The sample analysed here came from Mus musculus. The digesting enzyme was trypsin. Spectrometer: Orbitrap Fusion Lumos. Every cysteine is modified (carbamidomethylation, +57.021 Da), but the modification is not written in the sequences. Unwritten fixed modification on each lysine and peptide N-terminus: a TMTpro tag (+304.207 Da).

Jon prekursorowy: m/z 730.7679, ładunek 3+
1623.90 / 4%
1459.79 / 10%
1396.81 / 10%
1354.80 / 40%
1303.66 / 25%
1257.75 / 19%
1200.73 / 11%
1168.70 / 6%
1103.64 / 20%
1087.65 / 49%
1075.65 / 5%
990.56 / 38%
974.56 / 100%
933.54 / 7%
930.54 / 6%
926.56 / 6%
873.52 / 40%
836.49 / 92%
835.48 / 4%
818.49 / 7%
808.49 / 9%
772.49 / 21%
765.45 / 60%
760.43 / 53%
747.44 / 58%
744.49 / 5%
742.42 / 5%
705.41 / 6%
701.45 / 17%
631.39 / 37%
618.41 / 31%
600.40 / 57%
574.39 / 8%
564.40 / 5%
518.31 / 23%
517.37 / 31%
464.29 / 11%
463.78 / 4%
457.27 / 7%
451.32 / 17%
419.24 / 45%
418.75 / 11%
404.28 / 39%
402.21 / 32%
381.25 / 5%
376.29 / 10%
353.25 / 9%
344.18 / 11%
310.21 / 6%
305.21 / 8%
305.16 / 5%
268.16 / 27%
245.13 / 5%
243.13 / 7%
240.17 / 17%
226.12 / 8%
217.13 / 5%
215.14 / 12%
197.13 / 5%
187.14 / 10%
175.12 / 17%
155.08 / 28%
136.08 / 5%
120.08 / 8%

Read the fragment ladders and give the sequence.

The precursor ion at m/z 730.7679 carries charge 3+, so its neutral mass is 2189.282 Da.

Reading from the C-terminal end, the y series starts at water plus a proton (19.018):
y1 175.12: +156.10 = R
y3 419.24: +244.12 = perhaps F + P, or L/I + M (order unknown)
y4 518.31: +99.07 = V
y5 631.39: +113.08 = L/I
y6 760.43: +129.04 = E
y7 873.52: +113.09 = L/I
y8 974.56: +101.04 = T
y9 1087.65: +113.09 = L/I
y10 1200.73: +113.08 = L/I
y11 1257.75: +57.02 = G
y12 1354.80: +97.05 = P
Delta (MH+ - last y): 835.49 = residues not identified by this step

From a start of one proton (1.007), the b ions read from the N-terminal end:
b1 404.28: +403.27 = V with the terminal +304.21
b2 517.37: +113.09 = L/I
b3 618.41: +101.04 = T
b4 765.45: +147.04 = M(+15.99)
b5 836.49: +71.04 = A
b6 933.54: +97.05 = P
b7 990.56: +57.02 = G
b8 1103.64: +113.08 = L/I

Reading, N- to C-terminus: VLTM(ox)APGLLTLELV(244.12 Da)R (unresolved stretches are given as masses). Leu and Ile weigh the same, so both are written L.

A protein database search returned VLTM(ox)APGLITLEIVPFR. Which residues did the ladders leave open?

PF weighs 244.121, for the gap of 244.12.
The whole peptide comes to 2189.282 Da, against 2189.282 measured.

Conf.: confident, 99%
Peak identities: imm F (120.08); PG internal (155.08); y1 (175.12); LT-CO internal (187.14); VP internal (197.13); LT internal (215.14); PF-CO internal (217.13); APG internal (226.12); LE internal (243.13); PF internal (245.13); PGL internal (268.16); y2-NH3 (305.16); cleaved tag (305.21); TLE internal (344.18); a1 (376.29); PGLI internal (381.25); y3-NH3 (402.21); b1 (404.28); y3 (419.24); ITLE internal (457.27); b2 (517.37); y4 (518.31); b3-H2O (600.40); b3 (618.41); y5 (631.39); b4-CH4SO (701.45); y6-H2O (742.42); b4-H2O (747.44); y6 (760.43); b4 (765.45); b5-CH4SO (772.49); a5 (808.49); b5 (836.49); y7 (873.52); b7-CH4SO (926.56); b6 (933.54); y8 (974.56); b7 (990.56); a8 (1075.65); y9 (1087.65); b8 (1103.64); y10 (1200.73); y11 (1257.75); y12 (1354.80)